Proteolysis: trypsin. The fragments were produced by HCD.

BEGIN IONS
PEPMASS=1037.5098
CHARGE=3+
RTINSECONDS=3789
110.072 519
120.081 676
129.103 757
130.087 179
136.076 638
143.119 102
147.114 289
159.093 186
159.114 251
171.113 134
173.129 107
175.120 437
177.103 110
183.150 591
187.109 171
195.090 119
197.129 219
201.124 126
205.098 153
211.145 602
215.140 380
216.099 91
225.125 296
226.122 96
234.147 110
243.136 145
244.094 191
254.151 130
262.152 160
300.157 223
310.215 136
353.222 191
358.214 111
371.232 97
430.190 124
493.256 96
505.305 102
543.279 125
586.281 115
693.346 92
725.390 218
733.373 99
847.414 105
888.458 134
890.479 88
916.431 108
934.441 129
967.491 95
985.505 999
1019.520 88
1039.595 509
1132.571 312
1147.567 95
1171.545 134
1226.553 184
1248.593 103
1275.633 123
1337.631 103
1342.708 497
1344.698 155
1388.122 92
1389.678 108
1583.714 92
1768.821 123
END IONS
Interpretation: SVDQLPLHQEQNSYEPLFP(ox)FGYGLTSK, 65%; alternatively another sequence or form, 35%
Observed mass: 3109.508 Da
Peak assignments: 147.114 is y1; 234.147 is y2; 505.305 is y5; 725.390 is y7; 985.505 is y9; 493.256 is y9^2+; 1132.571 is y10; 1342.708 is y12; 187.109 is b2; 430.190 is b4; 543.279 is b5; 890.479 is b8; 1147.567 is b10; 1275.633 is b11; 1389.678 is b12; 1768.821 is b15; 129.103 is y1-H2O; 130.087 is y1-NH3; 159.093 is y3-H2O^2+; 967.491 is y9-H2O; 159.114 is a2; 143.119 is int GL-CO; 171.113 is int GL; 177.103 is int FG-CO; 183.150 is int LP-CO; 197.129 is int LT-H2O; 205.098 is int FG; 211.145 is int LP; 215.140 is int LT; 216.099 is int DQ-CO; 244.094 is int DQ; 358.214 is int PLF; 110.072 is imm(H); 120.081 is imm(F); 136.076 is imm(Y)